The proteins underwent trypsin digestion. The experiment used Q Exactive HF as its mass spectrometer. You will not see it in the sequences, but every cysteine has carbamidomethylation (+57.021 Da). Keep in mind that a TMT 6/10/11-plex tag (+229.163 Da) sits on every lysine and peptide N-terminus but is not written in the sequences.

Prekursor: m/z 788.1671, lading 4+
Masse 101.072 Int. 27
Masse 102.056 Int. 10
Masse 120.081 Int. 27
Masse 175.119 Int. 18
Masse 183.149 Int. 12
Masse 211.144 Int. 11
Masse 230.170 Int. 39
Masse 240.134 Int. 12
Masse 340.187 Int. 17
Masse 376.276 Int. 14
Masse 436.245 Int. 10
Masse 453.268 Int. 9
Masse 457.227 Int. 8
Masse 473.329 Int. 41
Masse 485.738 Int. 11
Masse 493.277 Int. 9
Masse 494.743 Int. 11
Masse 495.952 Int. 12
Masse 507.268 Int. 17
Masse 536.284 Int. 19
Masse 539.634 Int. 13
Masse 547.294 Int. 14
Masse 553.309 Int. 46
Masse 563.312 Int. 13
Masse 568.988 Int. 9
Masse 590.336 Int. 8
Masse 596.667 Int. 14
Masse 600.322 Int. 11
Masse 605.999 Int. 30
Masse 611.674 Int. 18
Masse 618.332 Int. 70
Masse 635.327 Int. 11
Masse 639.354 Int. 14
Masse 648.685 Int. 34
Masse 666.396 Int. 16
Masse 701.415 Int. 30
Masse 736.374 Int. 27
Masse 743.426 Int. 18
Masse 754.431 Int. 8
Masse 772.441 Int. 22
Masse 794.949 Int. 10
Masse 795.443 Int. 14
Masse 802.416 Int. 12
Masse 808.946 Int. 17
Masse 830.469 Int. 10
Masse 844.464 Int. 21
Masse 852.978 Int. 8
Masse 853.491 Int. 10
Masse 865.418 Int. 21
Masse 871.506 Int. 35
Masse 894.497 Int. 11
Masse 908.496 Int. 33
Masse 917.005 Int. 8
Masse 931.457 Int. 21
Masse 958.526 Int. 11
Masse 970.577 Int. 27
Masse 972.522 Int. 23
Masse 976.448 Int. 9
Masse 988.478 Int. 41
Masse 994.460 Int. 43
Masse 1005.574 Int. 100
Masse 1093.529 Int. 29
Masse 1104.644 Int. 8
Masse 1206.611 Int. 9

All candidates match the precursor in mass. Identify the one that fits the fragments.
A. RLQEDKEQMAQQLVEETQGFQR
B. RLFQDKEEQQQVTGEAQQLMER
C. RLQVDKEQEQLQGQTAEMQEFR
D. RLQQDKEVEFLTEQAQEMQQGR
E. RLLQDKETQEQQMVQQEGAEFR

Answer: A
The counts of b and y ions that match are 20 for A, 1 for B, 2 for C, 2 for D and 1 for E.

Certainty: 99%
Ion assignments:
immonium Q 101.072
immonium E 102.056
immonium F 120.081
y1 175.119
intact tag 230.170
b5++ 436.245
b7+++ 453.268
b8+++ 495.952
y4 507.268
b9+++ 539.634
b10+++ 563.312
b11+++ 605.999
y5 635.327
b12+++ 648.685
y6 736.374
b8++ 743.426
b9++ 808.946
b10++ 844.464
y7 865.418
b11++ 908.496
b12++ 972.522
y8-H2O 976.448
y8 994.460
y9 1093.529
y10 1206.611
Further peaks fit a co-eluting peptide: ETSAPSEGVTAVPLEIPPSPR/3 at m/z 788.43, with b3 547.294, y5 553.309, b4 618.332, y6 666.396, b6 802.416, b7 931.457, b8 988.478, y9 1005.574, y10 1104.644